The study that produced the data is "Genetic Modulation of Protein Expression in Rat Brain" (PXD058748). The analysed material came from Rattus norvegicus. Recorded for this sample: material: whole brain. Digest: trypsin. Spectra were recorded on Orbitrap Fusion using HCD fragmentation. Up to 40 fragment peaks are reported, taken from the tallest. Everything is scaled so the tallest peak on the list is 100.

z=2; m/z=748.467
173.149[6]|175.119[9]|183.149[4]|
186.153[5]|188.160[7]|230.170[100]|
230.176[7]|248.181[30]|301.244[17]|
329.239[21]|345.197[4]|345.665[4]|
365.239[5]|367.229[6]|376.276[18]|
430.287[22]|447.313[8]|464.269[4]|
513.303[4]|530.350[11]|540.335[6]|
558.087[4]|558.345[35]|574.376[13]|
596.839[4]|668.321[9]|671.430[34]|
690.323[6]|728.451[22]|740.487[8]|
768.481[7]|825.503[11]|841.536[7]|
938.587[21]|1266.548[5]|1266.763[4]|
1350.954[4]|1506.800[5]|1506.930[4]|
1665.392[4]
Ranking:
#1 (+229.16)-VTQPLGPPTK(+229.16) (0.99)
Modified residues: a TMT 6/10/11-plex tag on the N-terminus and a TMT 6/10/11-plex tag on K10 | Elemental formula: C63[13C]8H120N14[15N]2O18 | Intensity explained: 70% | Backbone bonds with an ion: 8 of 9 | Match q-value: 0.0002 | Protein match: Nitric oxide synthase 1 (Nos1, P29476) | Location: 122-131 | Taxon: Rattus norvegicus | Measured neutral mass: 1494.919 Da
Annotated peaks:
173.149[6] <?>|175.119[9] <?>|183.149[4] <?>|
186.153[5] <?>|188.160[7] <?>|230.170[100] <intact tag>|
230.176[7] <?>|248.181[30] <?>|301.244[17] <a1>|
329.239[21] <b1>|345.197[4] <?>|345.665[4] <?>|
365.239[5] <?>|367.229[6] <?>|376.276[18] <y1>|
430.287[22] <b2>|447.313[8] <?>|464.269[4] <?>|
513.303[4] <?>|530.350[11] <a3>|540.335[6] <b3-H2O>|
558.087[4] <?>|558.345[35] <b3>|574.376[13] <y3>|
596.839[4] <?>|668.321[9] <?>|671.430[34] <y4>|
690.323[6] <?>|728.451[22] <y5>|740.487[8] <a5>|
768.481[7] <b5>|825.503[11] <b6>|841.536[7] <y6>|
938.587[21] <y7>|1266.548[5] <?>|1266.763[4] <?>|
1350.954[4] <?>|1506.800[5] <?>|1506.930[4] <?>|
1665.392[4] <?>